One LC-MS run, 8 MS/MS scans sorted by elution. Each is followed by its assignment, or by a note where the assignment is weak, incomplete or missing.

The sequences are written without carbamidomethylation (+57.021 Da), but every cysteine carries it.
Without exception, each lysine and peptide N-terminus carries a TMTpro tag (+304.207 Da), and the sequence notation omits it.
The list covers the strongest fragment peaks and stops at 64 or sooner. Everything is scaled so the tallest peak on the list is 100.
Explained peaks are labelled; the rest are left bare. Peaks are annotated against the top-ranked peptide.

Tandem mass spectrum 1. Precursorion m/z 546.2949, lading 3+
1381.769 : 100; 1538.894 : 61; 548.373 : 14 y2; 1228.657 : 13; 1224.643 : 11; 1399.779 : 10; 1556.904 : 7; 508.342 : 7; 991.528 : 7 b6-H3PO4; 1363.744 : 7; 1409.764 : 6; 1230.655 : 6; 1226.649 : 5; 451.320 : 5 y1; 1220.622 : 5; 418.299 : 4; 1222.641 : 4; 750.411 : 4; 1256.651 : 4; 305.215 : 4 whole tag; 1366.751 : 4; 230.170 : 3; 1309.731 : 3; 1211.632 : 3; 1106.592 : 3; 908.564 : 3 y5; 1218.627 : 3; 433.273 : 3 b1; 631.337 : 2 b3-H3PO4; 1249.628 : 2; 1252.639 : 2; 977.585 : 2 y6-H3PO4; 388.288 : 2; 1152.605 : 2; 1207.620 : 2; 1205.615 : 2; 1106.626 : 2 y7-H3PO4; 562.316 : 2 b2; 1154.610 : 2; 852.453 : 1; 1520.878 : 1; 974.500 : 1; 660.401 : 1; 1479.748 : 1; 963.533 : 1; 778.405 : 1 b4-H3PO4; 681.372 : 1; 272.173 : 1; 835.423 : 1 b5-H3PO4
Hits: {"QES(ph)FGRPK": 0.90}
Precursor error: -0.1 ppm; Precursor neutral mass: 1635.863 Da

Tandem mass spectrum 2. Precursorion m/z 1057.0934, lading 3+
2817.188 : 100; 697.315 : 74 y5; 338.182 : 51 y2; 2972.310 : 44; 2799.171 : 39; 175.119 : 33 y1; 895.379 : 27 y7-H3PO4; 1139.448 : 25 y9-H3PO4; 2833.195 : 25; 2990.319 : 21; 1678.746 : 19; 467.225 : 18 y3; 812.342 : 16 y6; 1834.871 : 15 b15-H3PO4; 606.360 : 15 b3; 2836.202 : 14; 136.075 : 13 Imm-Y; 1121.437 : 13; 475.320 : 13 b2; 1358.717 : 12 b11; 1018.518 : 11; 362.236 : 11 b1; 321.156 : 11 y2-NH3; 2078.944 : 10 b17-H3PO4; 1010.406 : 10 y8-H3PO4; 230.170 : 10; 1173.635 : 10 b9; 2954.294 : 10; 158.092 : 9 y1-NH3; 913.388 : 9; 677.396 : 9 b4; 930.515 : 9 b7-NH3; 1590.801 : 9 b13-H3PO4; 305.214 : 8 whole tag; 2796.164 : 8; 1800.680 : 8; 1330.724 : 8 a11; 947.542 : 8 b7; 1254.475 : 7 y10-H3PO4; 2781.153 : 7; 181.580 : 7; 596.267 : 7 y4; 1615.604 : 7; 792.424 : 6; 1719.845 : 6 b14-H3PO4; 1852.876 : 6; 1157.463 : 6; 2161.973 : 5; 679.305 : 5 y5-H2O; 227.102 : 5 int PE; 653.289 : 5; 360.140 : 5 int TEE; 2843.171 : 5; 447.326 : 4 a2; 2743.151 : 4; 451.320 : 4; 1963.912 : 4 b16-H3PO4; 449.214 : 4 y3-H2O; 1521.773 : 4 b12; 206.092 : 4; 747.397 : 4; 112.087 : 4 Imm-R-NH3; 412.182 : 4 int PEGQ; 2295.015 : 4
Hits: {"GLMAGGRPEGQYS(ph)EDEDT(ph)DTEEYR": 0.99}
Precursor error: -0.3 ppm; Precursor neutral mass: 3168.258 Da

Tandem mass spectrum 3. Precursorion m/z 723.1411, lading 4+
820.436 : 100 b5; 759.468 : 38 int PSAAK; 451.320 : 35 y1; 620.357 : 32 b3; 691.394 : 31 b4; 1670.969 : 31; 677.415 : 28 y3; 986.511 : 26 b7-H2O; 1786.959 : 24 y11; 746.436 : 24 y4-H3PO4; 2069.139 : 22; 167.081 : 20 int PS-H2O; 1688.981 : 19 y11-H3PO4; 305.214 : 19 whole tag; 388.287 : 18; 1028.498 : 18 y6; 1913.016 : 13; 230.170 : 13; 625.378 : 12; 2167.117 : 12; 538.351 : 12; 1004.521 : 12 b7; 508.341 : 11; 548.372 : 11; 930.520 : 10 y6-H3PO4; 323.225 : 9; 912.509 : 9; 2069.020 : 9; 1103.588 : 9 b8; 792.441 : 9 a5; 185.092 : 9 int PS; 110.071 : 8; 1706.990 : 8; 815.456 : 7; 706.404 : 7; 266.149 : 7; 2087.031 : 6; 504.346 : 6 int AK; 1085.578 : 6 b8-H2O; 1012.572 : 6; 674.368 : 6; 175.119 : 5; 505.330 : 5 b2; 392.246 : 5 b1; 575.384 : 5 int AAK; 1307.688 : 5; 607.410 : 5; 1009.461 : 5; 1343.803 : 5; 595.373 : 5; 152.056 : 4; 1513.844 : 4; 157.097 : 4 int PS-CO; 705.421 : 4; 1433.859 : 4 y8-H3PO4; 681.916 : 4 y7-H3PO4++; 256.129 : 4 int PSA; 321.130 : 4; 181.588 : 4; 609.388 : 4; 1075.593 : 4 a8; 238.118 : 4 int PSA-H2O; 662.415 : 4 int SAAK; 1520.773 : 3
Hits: {"SLDAEPSVPSAAKPSS(ph)PEK": 0.95}
Precursor error: -0.0 ppm; Precursor neutral mass: 2888.535 Da

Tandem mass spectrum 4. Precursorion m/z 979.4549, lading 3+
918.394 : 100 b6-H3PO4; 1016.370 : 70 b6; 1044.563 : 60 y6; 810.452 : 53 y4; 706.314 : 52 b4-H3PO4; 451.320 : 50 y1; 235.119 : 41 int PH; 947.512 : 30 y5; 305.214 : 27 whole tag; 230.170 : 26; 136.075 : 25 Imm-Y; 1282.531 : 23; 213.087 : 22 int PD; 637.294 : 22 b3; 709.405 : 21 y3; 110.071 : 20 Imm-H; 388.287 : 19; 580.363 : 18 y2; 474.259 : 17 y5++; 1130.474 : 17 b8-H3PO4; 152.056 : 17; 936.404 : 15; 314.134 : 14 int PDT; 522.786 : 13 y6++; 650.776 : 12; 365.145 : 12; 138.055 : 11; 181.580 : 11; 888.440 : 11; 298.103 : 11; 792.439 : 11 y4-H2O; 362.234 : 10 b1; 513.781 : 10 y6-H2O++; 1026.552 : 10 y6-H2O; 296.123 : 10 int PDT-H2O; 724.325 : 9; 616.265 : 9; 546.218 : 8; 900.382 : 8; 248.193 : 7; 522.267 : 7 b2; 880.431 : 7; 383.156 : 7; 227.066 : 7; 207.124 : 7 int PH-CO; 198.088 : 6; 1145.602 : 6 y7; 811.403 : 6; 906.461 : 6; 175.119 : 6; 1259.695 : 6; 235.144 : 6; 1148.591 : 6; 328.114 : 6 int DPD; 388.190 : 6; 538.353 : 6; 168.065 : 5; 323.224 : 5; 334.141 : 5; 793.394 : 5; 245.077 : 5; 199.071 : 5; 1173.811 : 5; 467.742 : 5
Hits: {"GCDS(ph)PDPDTSYVLTPHTEEK": 0.98}
Precursor error: -0.5 ppm; Precursor neutral mass: 2935.343 Da

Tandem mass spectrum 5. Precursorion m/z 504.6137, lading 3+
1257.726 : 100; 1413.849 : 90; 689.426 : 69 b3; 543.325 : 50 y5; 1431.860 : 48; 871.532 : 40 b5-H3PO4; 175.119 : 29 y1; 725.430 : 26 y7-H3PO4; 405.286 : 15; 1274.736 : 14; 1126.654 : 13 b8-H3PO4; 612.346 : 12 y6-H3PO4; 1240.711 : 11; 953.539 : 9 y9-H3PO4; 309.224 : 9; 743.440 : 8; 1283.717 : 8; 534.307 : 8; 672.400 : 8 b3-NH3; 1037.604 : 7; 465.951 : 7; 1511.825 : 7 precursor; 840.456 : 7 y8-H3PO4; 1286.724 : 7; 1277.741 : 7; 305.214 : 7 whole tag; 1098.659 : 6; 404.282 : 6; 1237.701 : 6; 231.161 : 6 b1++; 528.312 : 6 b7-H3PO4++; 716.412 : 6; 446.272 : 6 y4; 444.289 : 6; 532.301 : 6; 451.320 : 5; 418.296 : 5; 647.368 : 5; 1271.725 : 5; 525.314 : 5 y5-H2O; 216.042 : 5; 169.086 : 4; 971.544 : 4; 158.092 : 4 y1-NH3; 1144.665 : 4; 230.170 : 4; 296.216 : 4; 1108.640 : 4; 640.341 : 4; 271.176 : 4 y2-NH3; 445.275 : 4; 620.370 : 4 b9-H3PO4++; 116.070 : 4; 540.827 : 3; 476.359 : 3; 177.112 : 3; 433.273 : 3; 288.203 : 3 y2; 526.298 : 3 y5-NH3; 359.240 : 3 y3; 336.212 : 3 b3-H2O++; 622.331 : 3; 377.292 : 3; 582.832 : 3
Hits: {"RIDIS(ph)PSALR": 0.99}
Precursor error: -0.0 ppm; Precursor neutral mass: 1510.819 Da

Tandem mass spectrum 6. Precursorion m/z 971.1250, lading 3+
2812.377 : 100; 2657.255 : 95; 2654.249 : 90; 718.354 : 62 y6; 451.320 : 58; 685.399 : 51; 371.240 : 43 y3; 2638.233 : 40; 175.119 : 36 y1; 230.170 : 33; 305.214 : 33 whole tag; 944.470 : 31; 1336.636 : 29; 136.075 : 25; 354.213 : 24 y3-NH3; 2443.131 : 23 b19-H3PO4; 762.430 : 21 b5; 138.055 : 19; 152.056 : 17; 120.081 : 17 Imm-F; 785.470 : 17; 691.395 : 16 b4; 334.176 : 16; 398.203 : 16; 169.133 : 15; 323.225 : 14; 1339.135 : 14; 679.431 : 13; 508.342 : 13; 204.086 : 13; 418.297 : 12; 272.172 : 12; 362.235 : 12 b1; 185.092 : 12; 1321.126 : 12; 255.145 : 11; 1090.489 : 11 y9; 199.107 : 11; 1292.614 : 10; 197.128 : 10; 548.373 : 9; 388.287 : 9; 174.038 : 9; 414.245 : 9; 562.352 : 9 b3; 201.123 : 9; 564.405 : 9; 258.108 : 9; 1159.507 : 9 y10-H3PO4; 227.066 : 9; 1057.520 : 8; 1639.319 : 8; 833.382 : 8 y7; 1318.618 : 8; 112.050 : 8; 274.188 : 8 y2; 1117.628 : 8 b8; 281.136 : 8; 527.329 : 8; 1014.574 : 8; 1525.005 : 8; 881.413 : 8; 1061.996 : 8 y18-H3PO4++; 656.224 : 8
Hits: {"GVTEAIQNFSFRS(ph)QEDMSEPVR": 0.90, "GVTEAIQNFS(ph)FRSQEDMSEPVR": 0.10}
Precursor error: -0.4 ppm; Precursor neutral mass: 2910.353 Da

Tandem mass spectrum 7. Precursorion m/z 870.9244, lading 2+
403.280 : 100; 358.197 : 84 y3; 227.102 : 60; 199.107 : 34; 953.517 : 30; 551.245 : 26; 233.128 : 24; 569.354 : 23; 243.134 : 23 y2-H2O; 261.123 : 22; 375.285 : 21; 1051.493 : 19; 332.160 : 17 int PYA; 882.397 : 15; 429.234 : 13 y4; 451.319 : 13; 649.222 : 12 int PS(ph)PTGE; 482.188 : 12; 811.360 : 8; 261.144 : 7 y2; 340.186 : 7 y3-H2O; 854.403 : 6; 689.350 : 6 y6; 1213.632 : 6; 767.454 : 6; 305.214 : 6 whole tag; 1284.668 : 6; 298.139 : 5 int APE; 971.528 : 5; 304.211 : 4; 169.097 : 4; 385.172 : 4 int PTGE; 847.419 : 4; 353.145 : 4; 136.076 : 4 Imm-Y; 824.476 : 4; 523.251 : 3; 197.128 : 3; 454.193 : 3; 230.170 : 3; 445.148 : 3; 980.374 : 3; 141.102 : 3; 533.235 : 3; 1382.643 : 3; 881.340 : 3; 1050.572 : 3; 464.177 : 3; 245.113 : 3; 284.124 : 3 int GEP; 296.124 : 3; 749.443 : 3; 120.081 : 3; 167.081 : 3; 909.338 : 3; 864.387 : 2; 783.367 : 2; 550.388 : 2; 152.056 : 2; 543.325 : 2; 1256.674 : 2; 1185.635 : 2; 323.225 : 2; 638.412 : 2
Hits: {"VPS(ph)PTGEPYAPEL": 0.35, "VPSPT(ph)GEPYAPEL": 0.25, "MNS(ph)AEGRCK": 0.05, "none of these": 0.35}
Precursor neutral mass: 1739.834 Da

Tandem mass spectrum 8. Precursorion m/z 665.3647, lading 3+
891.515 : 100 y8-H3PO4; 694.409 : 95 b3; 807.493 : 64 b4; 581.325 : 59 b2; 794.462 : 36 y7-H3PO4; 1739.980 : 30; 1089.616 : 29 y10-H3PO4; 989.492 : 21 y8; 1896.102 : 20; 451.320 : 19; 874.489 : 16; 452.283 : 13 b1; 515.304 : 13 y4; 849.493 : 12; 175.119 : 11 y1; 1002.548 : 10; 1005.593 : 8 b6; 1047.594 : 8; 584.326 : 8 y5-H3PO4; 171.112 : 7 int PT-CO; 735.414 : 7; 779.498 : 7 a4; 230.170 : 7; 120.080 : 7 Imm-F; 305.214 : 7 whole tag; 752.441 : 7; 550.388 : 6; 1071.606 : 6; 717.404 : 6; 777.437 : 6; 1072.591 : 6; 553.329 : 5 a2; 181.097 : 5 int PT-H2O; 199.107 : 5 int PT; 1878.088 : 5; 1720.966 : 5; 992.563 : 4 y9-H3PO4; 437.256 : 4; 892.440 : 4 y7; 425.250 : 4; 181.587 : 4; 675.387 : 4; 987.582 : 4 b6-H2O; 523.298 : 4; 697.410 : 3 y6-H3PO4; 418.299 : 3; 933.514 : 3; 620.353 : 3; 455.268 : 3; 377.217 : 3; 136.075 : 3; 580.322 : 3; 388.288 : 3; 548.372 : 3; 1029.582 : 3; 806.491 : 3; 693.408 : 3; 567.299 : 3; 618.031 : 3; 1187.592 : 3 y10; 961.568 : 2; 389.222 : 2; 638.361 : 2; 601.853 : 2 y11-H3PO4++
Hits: {"FELLPTPPLS(ph)PSRR": 0.95}
Precursor error: +0.0 ppm; Precursor neutral mass: 1993.072 Da

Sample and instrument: Organism of origin: Mus musculus. Recorded for this sample: material: chondrocytes; extract: phosphopeptide enriched (Fe-NTA); fraction: 10. Proteins were proteolysed with trypsin. Acquired on Orbitrap Fusion Lumos.